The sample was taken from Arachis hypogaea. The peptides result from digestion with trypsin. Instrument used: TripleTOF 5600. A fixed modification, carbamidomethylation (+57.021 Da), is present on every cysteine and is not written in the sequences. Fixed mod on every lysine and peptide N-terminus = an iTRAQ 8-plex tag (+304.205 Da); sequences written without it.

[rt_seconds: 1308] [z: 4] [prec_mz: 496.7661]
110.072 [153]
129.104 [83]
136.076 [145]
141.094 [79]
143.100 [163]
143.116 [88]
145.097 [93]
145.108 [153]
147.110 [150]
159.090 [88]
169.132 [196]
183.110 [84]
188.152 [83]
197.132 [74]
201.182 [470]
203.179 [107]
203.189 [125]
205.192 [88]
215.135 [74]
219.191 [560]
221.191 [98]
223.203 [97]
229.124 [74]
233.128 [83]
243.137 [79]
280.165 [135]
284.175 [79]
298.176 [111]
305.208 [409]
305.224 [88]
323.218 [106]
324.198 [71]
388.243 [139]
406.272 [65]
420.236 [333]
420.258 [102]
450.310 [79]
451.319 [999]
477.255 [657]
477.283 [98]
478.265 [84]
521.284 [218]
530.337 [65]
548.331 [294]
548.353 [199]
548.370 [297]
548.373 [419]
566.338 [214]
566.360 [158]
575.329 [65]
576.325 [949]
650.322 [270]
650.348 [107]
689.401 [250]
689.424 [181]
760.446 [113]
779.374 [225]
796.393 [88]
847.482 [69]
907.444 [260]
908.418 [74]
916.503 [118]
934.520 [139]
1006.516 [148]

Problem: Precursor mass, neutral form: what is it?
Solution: From (m/z − 1.00728) × 4 we get 1983.035 Da.

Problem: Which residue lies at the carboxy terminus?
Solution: Lysine, K.

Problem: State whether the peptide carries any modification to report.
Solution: No reportable modification.

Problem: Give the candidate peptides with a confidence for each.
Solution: TDEEQVIEGLDK
Reliability: almost certain, 99%

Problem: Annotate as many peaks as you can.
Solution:
  451.319 y1
  548.331 y2-H2O
  650.322 b3
  907.444 b5
  779.374 b4
  521.284 b2
  566.338 y2
  1006.516 b6
  847.482 y5-H2O

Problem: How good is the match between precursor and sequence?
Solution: Using the theoretical m/z of 496.7728, one obtains an error of -13.5 ppm.

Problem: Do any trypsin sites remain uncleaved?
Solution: No missed sites.

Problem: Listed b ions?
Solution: b2, b3, b4, b5 and b6.